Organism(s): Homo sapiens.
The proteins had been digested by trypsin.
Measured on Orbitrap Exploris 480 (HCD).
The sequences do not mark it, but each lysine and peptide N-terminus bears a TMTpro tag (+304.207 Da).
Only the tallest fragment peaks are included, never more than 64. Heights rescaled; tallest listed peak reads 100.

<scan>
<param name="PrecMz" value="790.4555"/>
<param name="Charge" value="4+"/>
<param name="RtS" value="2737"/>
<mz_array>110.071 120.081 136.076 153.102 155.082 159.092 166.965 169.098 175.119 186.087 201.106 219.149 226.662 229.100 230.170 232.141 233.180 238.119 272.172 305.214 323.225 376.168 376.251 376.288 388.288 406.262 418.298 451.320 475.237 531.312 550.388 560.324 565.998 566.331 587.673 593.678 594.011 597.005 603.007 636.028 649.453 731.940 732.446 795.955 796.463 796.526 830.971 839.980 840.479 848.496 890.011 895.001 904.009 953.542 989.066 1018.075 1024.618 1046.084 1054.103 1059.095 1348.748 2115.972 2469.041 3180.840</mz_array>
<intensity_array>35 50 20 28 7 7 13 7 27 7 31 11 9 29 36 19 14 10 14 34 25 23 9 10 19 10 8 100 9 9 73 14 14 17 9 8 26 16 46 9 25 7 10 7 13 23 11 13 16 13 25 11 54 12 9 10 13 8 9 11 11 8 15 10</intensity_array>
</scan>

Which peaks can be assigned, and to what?
110.071 immonium H, 120.081 immonium F, 201.106 int. PM-CO, 229.100 int. PM, 305.214 intact tag, 376.168 int. PMF, 451.320 y1+, 475.237 int. PMFV, 531.312 b8+++, 550.388 y2+, 560.324 b9+++, 603.007 b10+++, 636.028 b11+++, 649.453 y3+, 731.940 b7++, 732.446 b7++ 13C, 796.463 b8++, 796.526 y4+, 830.971 b9-H2O++, 839.980 b9++, 840.479 b9++ 13C, 895.001 b10-H2O++, 904.009 b10++, 953.542 b11++, 989.066 b12++, 1024.618 y6+, 1059.095 b14-H2O++

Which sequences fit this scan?
KRGHVFEESQVAGTPMFVVK [confident]

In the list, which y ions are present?
y1, y2, y3, y4 and y6.

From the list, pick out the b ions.
b7, b8, b9, b10, b11 and b12.

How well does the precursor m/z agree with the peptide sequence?
The deviation from the calculated m/z of 790.4546 is +1.2 ppm.